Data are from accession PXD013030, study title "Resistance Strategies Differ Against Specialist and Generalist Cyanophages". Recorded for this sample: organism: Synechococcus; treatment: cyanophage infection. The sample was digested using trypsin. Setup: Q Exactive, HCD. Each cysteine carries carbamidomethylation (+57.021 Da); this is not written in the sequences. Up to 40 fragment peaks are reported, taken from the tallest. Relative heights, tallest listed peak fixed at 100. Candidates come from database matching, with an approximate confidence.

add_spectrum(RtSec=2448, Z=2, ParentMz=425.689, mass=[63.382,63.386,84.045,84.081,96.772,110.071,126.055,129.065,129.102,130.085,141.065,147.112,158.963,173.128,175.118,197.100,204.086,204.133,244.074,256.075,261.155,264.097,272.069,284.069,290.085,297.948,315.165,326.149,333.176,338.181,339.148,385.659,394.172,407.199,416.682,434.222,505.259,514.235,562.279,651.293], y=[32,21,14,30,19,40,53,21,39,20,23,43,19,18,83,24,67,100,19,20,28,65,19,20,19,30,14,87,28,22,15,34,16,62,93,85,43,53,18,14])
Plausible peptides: unknown